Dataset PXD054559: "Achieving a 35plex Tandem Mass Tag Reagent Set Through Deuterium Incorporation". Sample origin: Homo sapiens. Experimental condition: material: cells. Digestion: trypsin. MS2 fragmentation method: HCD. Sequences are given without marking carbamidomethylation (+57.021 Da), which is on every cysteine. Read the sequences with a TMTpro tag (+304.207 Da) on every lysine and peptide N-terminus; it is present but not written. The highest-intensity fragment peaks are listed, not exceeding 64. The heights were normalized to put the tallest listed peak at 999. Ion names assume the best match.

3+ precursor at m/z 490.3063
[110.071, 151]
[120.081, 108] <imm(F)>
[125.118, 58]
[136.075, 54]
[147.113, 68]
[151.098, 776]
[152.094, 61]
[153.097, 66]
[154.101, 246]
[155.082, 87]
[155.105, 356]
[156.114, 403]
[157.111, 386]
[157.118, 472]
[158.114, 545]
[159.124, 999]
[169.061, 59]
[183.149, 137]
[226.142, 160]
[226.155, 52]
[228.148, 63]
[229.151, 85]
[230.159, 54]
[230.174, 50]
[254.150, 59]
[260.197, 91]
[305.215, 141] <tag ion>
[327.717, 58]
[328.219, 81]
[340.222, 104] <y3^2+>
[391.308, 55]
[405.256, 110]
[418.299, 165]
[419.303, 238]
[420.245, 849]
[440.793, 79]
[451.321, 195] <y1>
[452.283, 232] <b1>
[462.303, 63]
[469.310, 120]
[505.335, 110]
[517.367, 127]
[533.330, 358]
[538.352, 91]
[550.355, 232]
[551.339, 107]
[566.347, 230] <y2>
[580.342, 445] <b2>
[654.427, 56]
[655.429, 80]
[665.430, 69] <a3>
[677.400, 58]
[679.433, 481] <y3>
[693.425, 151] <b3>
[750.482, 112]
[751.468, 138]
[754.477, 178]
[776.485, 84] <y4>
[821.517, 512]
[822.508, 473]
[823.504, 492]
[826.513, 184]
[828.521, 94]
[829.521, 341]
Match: FQLPLDK 99%
Theoretical neutral mass: 1467.8946 Da
Precursor mass error: +1.6 ppm
Bonds covered: 6 of 6
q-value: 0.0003
Measured neutral mass: 1467.897 Da
Stretches of unproven order: none